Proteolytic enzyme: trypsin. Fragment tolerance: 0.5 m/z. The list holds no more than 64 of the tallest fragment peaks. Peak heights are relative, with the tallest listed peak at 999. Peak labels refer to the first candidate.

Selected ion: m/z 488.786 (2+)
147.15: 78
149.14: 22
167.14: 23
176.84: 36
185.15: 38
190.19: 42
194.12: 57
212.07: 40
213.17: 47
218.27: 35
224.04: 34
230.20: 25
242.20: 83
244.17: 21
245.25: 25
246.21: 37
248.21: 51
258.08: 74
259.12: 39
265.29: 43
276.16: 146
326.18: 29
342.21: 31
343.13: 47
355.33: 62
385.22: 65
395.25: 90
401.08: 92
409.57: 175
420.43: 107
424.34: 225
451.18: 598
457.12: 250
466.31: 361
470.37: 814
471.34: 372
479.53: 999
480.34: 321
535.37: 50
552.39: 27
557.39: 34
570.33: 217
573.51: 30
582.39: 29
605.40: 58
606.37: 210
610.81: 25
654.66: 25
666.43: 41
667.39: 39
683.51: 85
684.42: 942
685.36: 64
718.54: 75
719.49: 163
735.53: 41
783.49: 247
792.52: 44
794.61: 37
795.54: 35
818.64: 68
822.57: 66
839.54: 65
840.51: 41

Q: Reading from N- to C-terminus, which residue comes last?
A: Lysine [K].

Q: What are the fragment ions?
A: y3 = 420.43; y4 = 535.37; y5 = 606.37; y6 = 719.49; y7 = 818.64; b6 = 557.39; b8 = 822.57; y7-H2O++ = 401.08; b5-H2O = 424.34; a3 = 230.20; parent-H2O++ = 479.53

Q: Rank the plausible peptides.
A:
* SAVLADK(+8)EK(+8), probability 0.99

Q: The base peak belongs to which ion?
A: That peak, m/z 479.53, is parent-H2O++: the whole peptide after loss of water.

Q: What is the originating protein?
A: Uncharacterized protein (GJH15_09680, A0A6A8FF83), residues 40 to 48; number of other genes with the same peptide: 3.

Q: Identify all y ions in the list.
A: y3, y4, y5, y6 and y7.